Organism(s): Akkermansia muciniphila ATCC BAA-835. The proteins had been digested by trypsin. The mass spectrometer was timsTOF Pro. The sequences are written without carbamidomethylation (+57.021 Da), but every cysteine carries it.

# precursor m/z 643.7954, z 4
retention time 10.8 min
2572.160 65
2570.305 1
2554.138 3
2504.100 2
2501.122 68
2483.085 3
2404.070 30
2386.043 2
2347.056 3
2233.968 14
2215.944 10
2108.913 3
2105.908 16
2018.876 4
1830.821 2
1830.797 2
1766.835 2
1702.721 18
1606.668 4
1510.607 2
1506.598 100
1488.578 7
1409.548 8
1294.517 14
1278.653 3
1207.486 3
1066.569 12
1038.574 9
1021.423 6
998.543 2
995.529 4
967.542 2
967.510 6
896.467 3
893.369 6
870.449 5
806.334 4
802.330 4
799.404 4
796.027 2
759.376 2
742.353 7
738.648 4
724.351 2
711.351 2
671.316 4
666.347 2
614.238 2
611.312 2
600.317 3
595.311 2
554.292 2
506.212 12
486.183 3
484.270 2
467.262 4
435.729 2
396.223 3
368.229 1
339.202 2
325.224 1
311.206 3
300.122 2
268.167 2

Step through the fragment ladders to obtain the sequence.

The precursor ion at m/z 643.7954 carries charge 4+, so its neutral mass is 2571.152 Da.

y series, C-terminal residue first, counted from water plus a proton (19.018):
y? 506.212: +487.194 = residues not identified by this step
y? 806.334: +300.122 = a gap that could be H + Y, or N + W
y? 893.369: +87.035 = S
y? 1021.423: +128.054 = Q
y? 1207.486: +186.063 = a gap that could be W, or A + D, or E + G
y? 1294.517: +87.031 = S
y? 1409.548: +115.031 = D
y? 1506.598: +97.050 = P
y? 1702.721: +196.123 = a gap that could be P + V
y? 1830.821: +128.100 = K
y? 2018.876: +188.055 = a gap that could be G + M
y? 2105.908: +87.032 = S
y? 2233.968: +128.060 = Q
y? 2347.056: +113.088 = L/I
y? 2404.070: +57.014 = G
y? 2501.122: +97.052 = P
From: last y ion; to: whole peptide (MH+); difference: 71.04 = A

b-ion ladder, read starting at the N-terminus, from a single proton (1.007):
b? 339.202: +338.195 = residues not identified by this step
b? 467.262: +128.060 = Q
b? 554.292: +87.030 = S
b? 611.312: +57.020 = G
b? 742.353: +131.041 = M
b? 870.449: +128.096 = K
b? 967.510: +97.061 = P
b? 1066.569: +99.059 = V
b? 1278.653: +212.084 = a gap that could be D + P
b? 1766.835: +488.182 = residues not identified by this step

These singly charged ions give only part of the sequence: APGLQSGMKPVPDS{186.063}QS{300.122}{487.194}. Read L as L or I.

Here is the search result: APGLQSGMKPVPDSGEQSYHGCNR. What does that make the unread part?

- GE: calculated 186.064, observed 186.063
- YH: calculated 300.122, observed 300.122
- GC[Carbamidomethyl]NR: calculated 487.196, observed 487.194
Calculated mass 2571.159 Da; observed 2571.152 Da.

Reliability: very high, 99%
What each peak is:
m/z 506.212: y4
m/z 806.334: y6
m/z 893.369: y7
m/z 1021.423: y8
m/z 1207.486: y10
m/z 1294.517: y11
m/z 1409.548: y12
m/z 1506.598: y13
m/z 1702.721: y15
m/z 1830.821: y16
m/z 2018.876: y18
m/z 2105.908: y19
m/z 2233.968: y20
m/z 2347.056: y21
m/z 2404.070: y22
m/z 2501.122: y23
m/z 339.202: b4
m/z 467.262: b5
m/z 554.292: b6
m/z 611.312: b7
m/z 742.353: b8
m/z 870.449: b9
m/z 435.729: b9++
m/z 967.510: b10
m/z 1066.569: b11
m/z 1278.653: b13
m/z 1766.835: b18
m/z 1488.578: y13-H2O
m/z 2215.944: y20-H2O
m/z 2386.043: y22-H2O
m/z 311.206: a4
m/z 1038.574: a11
m/z 2572.160: parent
m/z 268.167: int PGL
m/z 325.224: int KPV
m/z 396.223: int PGLQ
m/z 486.183: int PDSGE
m/z 614.238: int PDSGEQ